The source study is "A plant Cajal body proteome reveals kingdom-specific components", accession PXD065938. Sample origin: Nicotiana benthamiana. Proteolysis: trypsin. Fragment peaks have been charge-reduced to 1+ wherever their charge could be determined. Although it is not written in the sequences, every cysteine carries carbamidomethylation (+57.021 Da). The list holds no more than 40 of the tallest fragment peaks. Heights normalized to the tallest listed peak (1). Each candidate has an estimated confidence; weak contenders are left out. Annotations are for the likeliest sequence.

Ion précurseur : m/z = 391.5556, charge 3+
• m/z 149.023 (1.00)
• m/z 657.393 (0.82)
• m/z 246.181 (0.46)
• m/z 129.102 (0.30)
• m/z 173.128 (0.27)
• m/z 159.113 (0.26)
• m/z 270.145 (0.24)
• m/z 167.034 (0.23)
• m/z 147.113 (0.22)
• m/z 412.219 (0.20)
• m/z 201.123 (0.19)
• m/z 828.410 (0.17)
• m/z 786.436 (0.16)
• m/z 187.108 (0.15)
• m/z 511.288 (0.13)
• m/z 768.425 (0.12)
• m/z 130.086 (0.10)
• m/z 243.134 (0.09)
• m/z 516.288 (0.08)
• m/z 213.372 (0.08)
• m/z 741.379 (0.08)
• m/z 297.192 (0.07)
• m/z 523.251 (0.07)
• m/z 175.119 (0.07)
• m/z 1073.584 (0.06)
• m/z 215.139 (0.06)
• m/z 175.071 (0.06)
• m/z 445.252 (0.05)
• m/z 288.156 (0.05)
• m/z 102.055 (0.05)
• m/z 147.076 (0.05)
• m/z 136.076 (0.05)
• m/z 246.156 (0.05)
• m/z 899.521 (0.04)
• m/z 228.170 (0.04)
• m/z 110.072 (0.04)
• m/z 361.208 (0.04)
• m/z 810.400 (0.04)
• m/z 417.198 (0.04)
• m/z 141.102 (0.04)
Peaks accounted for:
mz,ion
147.113,y_1 +K
246.181,y_2 +V
361.208,y_3 +D
657.393,y_6 +PAK
786.436,y_7 +E
899.521,y_8 +L
1073.584,y_10 +SS
187.108,b_2 +VS
129.102,y_1-H2O
130.086,y_1-NH3
228.170,y_2-H2O
768.425,y_7-H2O
159.113,a_2
270.145,internal-SSL-H2O
288.156,internal-SSL
297.192,internal-PAK
412.219,internal-PAKD
417.198,internal-SSLE
511.288,internal-PAKDV
102.055,immonium E
Best candidate: VSSLEPAKDVK, 99%
PTMs: none; Molecular formula: C51H89N13O18; Theoretical neutral mass: 1171.6449 Da